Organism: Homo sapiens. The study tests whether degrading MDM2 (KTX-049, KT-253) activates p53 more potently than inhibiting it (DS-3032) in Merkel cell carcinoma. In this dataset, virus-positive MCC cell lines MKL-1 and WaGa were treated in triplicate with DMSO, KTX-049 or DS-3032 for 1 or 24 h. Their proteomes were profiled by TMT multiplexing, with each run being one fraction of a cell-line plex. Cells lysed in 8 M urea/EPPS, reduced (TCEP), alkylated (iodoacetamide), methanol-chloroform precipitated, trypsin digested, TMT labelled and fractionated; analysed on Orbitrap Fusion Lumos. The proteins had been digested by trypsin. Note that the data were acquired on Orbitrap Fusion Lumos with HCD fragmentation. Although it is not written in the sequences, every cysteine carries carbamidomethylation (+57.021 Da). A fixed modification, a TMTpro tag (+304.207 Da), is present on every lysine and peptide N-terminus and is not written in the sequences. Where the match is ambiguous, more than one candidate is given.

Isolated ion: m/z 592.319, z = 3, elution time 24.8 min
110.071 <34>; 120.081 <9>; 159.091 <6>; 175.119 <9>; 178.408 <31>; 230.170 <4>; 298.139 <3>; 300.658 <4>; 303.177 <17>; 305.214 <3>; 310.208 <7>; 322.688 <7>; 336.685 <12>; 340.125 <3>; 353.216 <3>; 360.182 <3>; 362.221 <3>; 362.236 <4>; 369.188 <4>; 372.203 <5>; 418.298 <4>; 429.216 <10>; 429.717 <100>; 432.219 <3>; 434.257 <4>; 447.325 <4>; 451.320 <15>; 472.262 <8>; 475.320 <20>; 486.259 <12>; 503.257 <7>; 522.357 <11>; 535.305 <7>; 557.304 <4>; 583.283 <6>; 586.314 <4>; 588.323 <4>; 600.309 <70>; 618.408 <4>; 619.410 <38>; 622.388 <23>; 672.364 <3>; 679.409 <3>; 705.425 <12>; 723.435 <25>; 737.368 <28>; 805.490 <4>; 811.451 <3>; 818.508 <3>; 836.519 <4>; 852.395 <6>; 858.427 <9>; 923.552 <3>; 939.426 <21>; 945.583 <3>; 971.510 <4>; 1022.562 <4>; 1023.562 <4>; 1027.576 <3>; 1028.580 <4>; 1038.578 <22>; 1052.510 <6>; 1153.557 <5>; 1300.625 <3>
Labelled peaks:
- 175.119: y1+ +R
- 303.177: y2+ +Q
- 432.219: y3+ +E
- 503.257: y4+ +A
- 600.309: y5+ +P
- 300.658: y5++
- 737.368: y6+ +H
- 369.188: y6++
- 852.395: y7+ +D
- 939.426: y8+ +S
- 1052.510: y9+ +I
- 1153.557: y10+ +T
- 1300.625: y11+ +F
- 362.236: b1+ +G
- 475.320: b2+ +I
- 622.388: b3+ +F
- 723.435: b4+ +T
- 836.519: b5+ +I
- 923.552: b6+ +S
- 1038.578: b7+ +D
- 588.323: b8++ +H
- 672.364: b10++ +PA
- 583.283: y5-NH3+
- 360.182: y6-H2O++
- 705.425: b4-H2O+
- 818.508: b5-H2O+
- 447.325: a2+
- 586.314: p-H2O+++
- 298.139: int(PAE)
- 340.125: int(SDH)
- 110.071: imm H
- 120.081: imm F
- 305.214: intact tag
Interpretation: GIFTISDHPAEQR - 0.99
Mods: only the fixed ones | Calculated mass: 1773.9334 Da | Protein match: Pericentrin (PCNT, O95613) | Precursor neutral mass: 1773.935 Da | Order not fixed by the main ion series: none
Further peaks fit a co-eluting peptide: ETHADLWPAK (3+, m/z 592.67): y1+ 451.320, y2+ 522.357, b2+ 535.305, y3+ 619.410, y4+ 805.490, b5+ 858.427, b6+ 971.510